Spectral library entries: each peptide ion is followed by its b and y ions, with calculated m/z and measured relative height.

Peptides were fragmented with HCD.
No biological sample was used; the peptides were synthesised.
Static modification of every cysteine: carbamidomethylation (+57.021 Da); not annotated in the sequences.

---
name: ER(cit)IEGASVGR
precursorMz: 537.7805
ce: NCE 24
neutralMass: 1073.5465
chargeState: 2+
data:
  788.426: 72  # y8
  675.342: 100  # y7
  657.320: 7  # b6
  546.299: 99  # y6
  529.262: 36  # b4
  489.278: 16  # y5
  473.259: 3  # y9 2+
  418.241: 55  # y4
  400.219: 16  # b3
  394.717: 21  # y8 2+
  338.175: 6  # y7 2+
  331.209: 12  # y3
  329.164: 2  # b6 2+
  287.135: 31  # b2
  232.140: 25  # y2
  175.119: 4  # y1

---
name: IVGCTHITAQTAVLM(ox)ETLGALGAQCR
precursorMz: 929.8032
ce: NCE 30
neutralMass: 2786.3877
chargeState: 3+
data:
  1465.783: 11  # b14
  1352.699: 25  # b13
  1322.619: 8  # y12
  1253.631: 15  # b12
  1175.584: 12  # y11
  1046.541: 17  # y10
  1007.011: 4  # b19 2+
  953.487: 3  # b9
  945.493: 29  # y9
  921.958: 3  # b17 2+
  882.450: 7  # b8
  832.409: 100  # y8
  806.913: 7  # b15 2+
  781.403: 8  # b7
  775.388: 24  # y7
  733.395: 3  # b14 2+
  704.351: 29  # y6
  676.853: 15  # b13 2+
  627.319: 17  # b12 2+
  591.800: 8  # b11 2+
  591.267: 61  # y5
  534.245: 11  # y4
  463.208: 13  # y3
  335.150: 9  # y2
  213.160: 3  # b2
  175.119: 2  # y1

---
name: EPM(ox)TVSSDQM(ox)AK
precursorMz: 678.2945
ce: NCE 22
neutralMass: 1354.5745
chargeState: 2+
data:
  982.451: 5  # y9
  881.403: 7  # y8
  782.335: 100  # y7
  695.303: 13  # y6
  613.773: 2  # y11 2+
  608.271: 5  # y5
  574.254: 2  # b5
  565.247: 9  # y10 2+
  493.244: 3  # y4
  365.185: 2  # y3
  218.150: 2  # y2
  147.113: 2  # y1

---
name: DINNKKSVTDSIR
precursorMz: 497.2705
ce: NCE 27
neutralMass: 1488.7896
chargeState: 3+
data:
  905.505: 6  # y8
  777.410: 15  # y7
  713.394: 6  # b6
  690.378: 10  # y6
  687.889: 2  # y12 2+
  631.347: 100  # y11 2+
  591.310: 58  # y5
  574.325: 15  # y10 2+
  558.288: 5  # b10 2+
  517.304: 6  # y9 2+
  500.775: 3  # b9 2+
  490.262: 23  # y4
  457.204: 1  # b4
  453.256: 9  # y8 2+
  450.251: 10  # b8 2+
  400.717: 7  # b7 2+
  375.235: 17  # y3
  357.201: 4  # b6 2+
  343.161: 3  # b3
  296.158: 4  # y5 2+
  229.118: 16  # b2
  175.119: 7  # y1

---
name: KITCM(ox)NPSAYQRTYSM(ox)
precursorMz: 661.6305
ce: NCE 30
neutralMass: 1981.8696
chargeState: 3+
data:
  1219.541: 5  # y10
  1122.488: 11  # y9
  1035.456: 58  # y8
  1019.465: 25  # b9
  964.419: 61  # y7
  948.428: 5  # b8
  909.419: 20  # b15 2+
  865.903: 23  # b14 2+
  801.356: 53  # y6
  784.371: 14  # b13 2+
  764.343: 78  # b6
  733.848: 9  # b12 2+
  673.297: 31  # y5
  650.300: 20  # b5
  610.274: 21  # y10 2+
  518.232: 4  # y8 2+
  510.236: 3  # b9 2+
  503.265: 5  # b4
  482.713: 13  # y7 2+
  474.717: 7  # b8 2+
  431.202: 9  # b7 2+
  416.149: 6  # y3
  382.675: 16  # b6 2+
  343.234: 9  # b3
  253.085: 67  # y2
  242.186: 11  # b2
  166.053: 100  # y1

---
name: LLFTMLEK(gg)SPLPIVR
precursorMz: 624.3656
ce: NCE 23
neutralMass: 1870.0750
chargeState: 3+
data:
  1387.765: 3  # b11
  1177.629: 4  # b9
  1090.597: 2  # b8
  879.503: 9  # y14 2+
  848.459: 4  # b7
  822.961: 100  # y13 2+
  781.493: 12  # y7
  749.427: 20  # y12 2+
  719.416: 5  # b6
  698.903: 10  # y11 2+
  694.461: 34  # y6
  633.382: 14  # y10 2+
  606.332: 8  # b5
  597.408: 4  # y5
  589.318: 6  # b9 2+
  576.840: 7  # y9 2+
  545.802: 2  # b8 2+
  512.319: 8  # y8 2+
  484.324: 37  # y4
  475.292: 4  # b4
  391.250: 4  # y7 2+
  374.244: 5  # b3
  347.734: 14  # y6 2+
  242.666: 8  # y4 2+
  227.175: 29  # b2
  175.119: 4  # y1

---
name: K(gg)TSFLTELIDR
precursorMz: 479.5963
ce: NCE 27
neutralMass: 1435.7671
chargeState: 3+
data:
  1034.552: 4  # b8
  921.468: 29  # b7
  859.488: 2  # y7
  792.425: 12  # b6
  746.404: 54  # y6
  691.377: 55  # b5
  645.357: 70  # y5
  578.293: 59  # b4
  516.314: 100  # y4
  461.237: 2  # b7 2+
  431.225: 5  # b3
  403.230: 92  # y3
  396.716: 6  # b6 2+
  373.706: 16  # y6 2+
  346.192: 2  # b5 2+
  344.193: 6  # b2
  290.146: 26  # y2
  258.661: 9  # y4 2+
  202.119: 3  # y3 2+
  175.119: 17  # y1

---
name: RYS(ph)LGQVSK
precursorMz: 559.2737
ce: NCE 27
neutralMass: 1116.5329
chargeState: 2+
data:
  971.435: 13  # b8
  884.403: 62  # b7
  798.376: 8  # y7
  785.334: 58  # b6
  657.276: 14  # b5
  631.377: 23  # y6
  518.293: 16  # y5
  461.272: 6  # y4
  393.171: 5  # b6 2+
  333.213: 30  # y3
  320.172: 26  # b2
  234.145: 100  # y2
  147.113: 37  # y1

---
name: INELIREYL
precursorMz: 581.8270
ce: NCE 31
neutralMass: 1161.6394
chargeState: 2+
data:
  1049.563: 70  # y8
  1031.552: 14  # b8
  935.520: 100  # y7
  868.489: 22  # b7
  806.477: 72  # y6
  739.446: 6  # b6
  693.393: 96  # y5
  580.309: 50  # y4
  470.261: 6  # b4
  434.748: 4  # b7 2+
  357.177: 37  # b3
  295.165: 10  # y2
  228.134: 47  # b2
  132.102: 18  # y1

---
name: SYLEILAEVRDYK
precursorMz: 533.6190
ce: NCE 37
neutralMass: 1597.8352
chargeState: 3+
data:
  1235.663: 4  # y10
  1106.620: 25  # y9
  993.536: 77  # y8
  880.452: 100  # y7
  809.415: 34  # y6
  680.373: 37  # y5
  674.877: 9  # y11 2+
  618.335: 3  # y10 2+
  581.304: 8  # y4
  553.814: 12  # y9 2+
  497.272: 18  # y8 2+
  440.730: 9  # y7 2+
  364.187: 7  # b3
  310.176: 54  # y2
  251.103: 54  # b2
  147.113: 26  # y1

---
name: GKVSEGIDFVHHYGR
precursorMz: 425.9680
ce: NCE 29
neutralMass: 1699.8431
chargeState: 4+
data:
  1030.485: 2  # y8
  786.399: 2  # b8
  768.390: 9  # y6
  708.836: 2  # y12 2+
  669.322: 43  # y5
  600.799: 12  # y10 2+
  572.288: 7  # y9 2+
  558.288: 33  # b6
  532.263: 66  # y4
  515.746: 100  # y8 2+
  501.267: 6  # b5
  458.233: 28  # y7 2+
  395.204: 26  # y3
  384.699: 24  # y6 2+
  372.224: 4  # b4
  344.167: 5  # y8 3+
  335.164: 64  # y5 2+
  285.192: 6  # b3
  266.635: 9  # y4 2+
  232.140: 7  # y2
  186.124: 12  # b2
  175.119: 7  # y1

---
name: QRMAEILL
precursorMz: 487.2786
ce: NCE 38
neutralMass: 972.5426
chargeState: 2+
data:
  842.455: 6  # b7
  729.371: 33  # b6
  616.287: 100  # b5
  487.245: 6  # b4
  416.207: 1  # b3
  308.647: 1  # b5 2+
  285.167: 4  # b2
  245.186: 9  # y2
  132.102: 17  # y1

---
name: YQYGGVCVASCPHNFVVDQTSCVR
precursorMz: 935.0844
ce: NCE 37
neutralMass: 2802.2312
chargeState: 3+
data:
  1876.843: 7  # y16
  1805.806: 8  # y15
  1558.743: 42  # y13
  1461.690: 7  # y12
  1324.631: 52  # y11
  1210.589: 43  # y10
  1175.030: 9  # y21 2+
  1068.475: 13  # y18 2+
  1063.520: 51  # y9
  964.452: 55  # y8
  938.925: 6  # y16 2+
  865.383: 38  # y7
  797.332: 5  # b14 2+
  779.875: 8  # y13 2+
  750.356: 92  # y6
  731.349: 8  # y12 2+
  622.298: 6  # y5
  521.250: 14  # y4
  455.193: 5  # b3
  434.218: 5  # y3
  292.129: 100  # b2
  175.119: 23  # y1